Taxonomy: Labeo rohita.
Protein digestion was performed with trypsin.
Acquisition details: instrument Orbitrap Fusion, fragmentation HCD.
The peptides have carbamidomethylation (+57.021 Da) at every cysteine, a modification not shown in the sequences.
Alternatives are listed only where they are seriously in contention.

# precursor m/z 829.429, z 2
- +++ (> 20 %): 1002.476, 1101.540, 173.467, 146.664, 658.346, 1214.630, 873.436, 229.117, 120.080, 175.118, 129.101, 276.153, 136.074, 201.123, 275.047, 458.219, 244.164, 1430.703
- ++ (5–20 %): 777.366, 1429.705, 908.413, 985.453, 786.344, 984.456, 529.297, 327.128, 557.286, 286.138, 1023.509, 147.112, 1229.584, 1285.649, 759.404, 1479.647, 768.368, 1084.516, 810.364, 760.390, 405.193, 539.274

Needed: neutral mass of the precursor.
1656.843 Da, where the mass equals 2 times (m/z − 1.00728).

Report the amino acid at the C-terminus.
The residue is arginine (R).

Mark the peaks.
  175.12 y(1) +R
  658.35 y(6)
  873.44 y(8) +NT
  1002.48 y(9) +E
  1101.54 y(10) +V
  1214.63 y(11) +L
  1429.71 y(14) +GSA
  229.12 b(2) +VE
  286.14 b(3) +G
  557.29 b(6) +SAL
  984.46 y(9)-H2O
  985.45 y(9)-NH3
  1084.52 y(10)-NH3
  539.27 b(6)-H2O
  201.12 a(2)
  529.30 a(6)
  1430.70 y(14) isotope

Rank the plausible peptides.
VEGSALVENTPGESLR
How sure: 90%
Not ruled out: none close

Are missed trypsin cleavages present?
None.

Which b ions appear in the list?
b2, b3 and b6.

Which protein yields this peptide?
Apolipoprotein B-100-like protein (ROHU_027250, A0A498LFK2), residues 1325 to 1340.

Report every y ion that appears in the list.
y1, y6, y8, y9, y10, y11 and y14.